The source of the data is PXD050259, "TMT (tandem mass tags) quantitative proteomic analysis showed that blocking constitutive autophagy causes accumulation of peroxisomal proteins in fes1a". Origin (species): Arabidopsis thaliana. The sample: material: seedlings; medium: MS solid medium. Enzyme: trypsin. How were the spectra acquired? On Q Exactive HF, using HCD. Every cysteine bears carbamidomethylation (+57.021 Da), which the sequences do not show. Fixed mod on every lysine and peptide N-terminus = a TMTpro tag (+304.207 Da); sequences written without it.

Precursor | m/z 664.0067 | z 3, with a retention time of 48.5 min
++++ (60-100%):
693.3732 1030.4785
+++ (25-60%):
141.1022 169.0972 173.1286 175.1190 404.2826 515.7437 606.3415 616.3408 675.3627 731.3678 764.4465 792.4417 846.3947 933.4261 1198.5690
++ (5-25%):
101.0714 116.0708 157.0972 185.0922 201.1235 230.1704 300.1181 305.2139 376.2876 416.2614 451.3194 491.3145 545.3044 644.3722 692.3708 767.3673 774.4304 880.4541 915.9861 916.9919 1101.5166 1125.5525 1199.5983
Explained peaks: {"y1": 175.12, "y3": 416.26, "y4": 545.30, "y5": 616.34, "y6": 731.37, "y7": 846.39, "y8": 933.43, "y9": 1030.48, "y9(2+)": 515.74, "y10": 1101.52, "y11": 1198.57, "b1": 404.28, "b2": 491.31, "b3": 606.34, "b4": 693.37, "b5": 792.44, "b4-18": 675.36, "b5-18": 774.43, "a1": 376.29, "a5": 764.45, "int. PA-28": 141.10, "int. PS-28": 157.10, "int. PA": 169.10, "int. PS": 185.09, "int. PSD": 300.12, "imm(Q)": 101.07, "cleaved tag": 305.21}
Best match: VSDSVPAPSDDAEQLR (99%)
Chemical formula: C77[13C]7H137N21[15N]2O32
Calculated mass: 1988.9976 Da
Precursor mass error: +0.4 ppm
Share of listed intensity explained: 82%
From protein: Annexin D1 (ANN1, Q9SYT0)
Organism: Arabidopsis thaliana
Neutral mass: 1988.998 Da
Stretches of unproven order: Q14-L15